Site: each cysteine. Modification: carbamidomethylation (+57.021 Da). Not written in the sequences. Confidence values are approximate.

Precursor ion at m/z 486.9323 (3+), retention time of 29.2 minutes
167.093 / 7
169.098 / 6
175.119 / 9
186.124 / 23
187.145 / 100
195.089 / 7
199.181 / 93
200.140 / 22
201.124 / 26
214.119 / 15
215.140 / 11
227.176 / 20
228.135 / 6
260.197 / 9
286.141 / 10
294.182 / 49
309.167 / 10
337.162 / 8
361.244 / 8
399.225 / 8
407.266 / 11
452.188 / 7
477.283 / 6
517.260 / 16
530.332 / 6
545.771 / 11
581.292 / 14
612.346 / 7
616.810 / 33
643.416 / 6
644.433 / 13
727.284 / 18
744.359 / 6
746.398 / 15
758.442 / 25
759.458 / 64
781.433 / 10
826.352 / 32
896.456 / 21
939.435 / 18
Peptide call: LIAAGHDSGMVIFK
Certainty: 99%
Lower-ranked matches: none
Modifications: none
Cleavages seen: 8 of 13
Residues the ladder does not order: S8-V11, F13-K14
Assigned peaks: 294.182 y2, 407.266 y3, 781.433 y7, 896.456 y8, 517.260 y9^2, 545.771 y10^2, 581.292 y11^2, 616.810 y12^2, 227.176 b2, 199.181 a2, 337.162 int(AAGH)

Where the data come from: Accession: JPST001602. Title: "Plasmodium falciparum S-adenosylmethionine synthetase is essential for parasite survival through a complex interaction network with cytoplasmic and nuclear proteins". Experimental condition: organism: Plasmodium falciparum; strain: NF54; extract: streptavidin pull-down of biotinylated proteins; method: nanoLC-MS/MS Orbitrap Exploris 480 DDA positive mode. Protease for the digest: trypsin. MS2 fragmentation method: HCD.